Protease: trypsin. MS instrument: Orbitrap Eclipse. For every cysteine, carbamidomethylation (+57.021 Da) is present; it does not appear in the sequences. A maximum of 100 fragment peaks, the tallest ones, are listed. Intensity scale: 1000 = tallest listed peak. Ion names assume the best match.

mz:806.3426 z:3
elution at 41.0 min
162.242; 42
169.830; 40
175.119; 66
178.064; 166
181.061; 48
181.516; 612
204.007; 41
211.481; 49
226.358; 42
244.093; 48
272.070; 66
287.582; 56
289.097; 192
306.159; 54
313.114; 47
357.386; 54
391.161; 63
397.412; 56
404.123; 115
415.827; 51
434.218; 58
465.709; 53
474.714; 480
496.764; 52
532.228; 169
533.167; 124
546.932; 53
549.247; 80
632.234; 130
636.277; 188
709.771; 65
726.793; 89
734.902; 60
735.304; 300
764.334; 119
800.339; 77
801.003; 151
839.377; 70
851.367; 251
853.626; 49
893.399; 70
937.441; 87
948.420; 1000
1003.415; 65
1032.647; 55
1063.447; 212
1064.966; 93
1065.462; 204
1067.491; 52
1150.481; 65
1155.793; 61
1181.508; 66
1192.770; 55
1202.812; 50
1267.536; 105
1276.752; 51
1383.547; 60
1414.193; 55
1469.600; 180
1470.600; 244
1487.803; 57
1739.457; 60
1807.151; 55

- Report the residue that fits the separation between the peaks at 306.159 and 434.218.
  The difference is 128.059, which corresponds to glutamine (Q), residue mass 128.059.

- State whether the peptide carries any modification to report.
  Negative.

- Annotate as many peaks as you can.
  175.119 → y1 +R
306.159 → y2 +M
434.218 → y3 +Q
549.247 → y4 +D
636.277 → y5 +S
764.334 → y6 +Q
851.367 → y7 +S
948.420 → y8 +P
474.714 → y8++
1063.447 → y9 +D
532.228 → y9++
1267.536 → y11 +GF
893.399 → y15++
1064.966 → y18++ +DEV
289.097 → b2 +CQ
404.123 → b3 +D
533.167 → b4 +E
632.234 → b5 +V
1003.415 → b8 +KDQ
1150.481 → b9 +F
1469.600 → b12 +GFD
735.304 → b12++
465.709 → y8-H2O++
272.070 → b2-NH3
726.793 → b12-NH3++
800.339 → p-H2O+++
244.093 → int. QD
391.161 → int. DQF
1065.462 → y18++ isotope
1470.600 → b12 isotope

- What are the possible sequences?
  #1 CQDEVKDQFGFDPSQSDQMR, 0.99

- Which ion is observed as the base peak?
  The peak at m/z 948.420 is the ion y8, which here means the last 8 residues (PSQSDQMR), charge 1+.